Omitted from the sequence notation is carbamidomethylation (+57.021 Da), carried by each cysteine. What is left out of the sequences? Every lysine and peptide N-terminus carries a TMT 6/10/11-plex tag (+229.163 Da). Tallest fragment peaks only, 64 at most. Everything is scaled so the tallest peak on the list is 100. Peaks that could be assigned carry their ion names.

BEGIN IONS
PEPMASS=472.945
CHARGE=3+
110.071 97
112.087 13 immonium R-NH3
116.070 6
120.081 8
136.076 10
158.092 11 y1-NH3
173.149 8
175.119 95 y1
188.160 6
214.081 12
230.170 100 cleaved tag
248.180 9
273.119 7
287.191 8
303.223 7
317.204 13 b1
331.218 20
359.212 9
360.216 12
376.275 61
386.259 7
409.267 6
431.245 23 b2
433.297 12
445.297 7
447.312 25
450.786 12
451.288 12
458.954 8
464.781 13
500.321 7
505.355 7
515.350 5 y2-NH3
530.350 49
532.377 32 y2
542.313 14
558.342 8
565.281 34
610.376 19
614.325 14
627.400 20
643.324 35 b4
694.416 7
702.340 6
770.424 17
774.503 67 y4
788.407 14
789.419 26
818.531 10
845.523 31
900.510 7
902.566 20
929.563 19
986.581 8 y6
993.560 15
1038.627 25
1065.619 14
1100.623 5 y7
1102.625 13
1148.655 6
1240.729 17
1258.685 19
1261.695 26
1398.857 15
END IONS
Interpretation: SNPDLEKR (99%)
PTMs: only the fixed ones
Bonds covered: 5 of 7
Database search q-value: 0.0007
Source protein: Krueppel-like factor 5 (KLF5, Q13887)
Species: Homo sapiens

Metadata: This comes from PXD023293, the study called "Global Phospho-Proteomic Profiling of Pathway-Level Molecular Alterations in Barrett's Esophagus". Taxon: Homo sapiens. Recorded for this sample: material: esophageal biopsy; multiplexed: Barrett's esophagus, paired adjacent normal and non-Barrett's control biopsies. The peptides come from proteins digested with trypsin. The instrument used was Q Exactive HF-X. Fragments with a clear isotope pattern were recalculated as singly charged ions.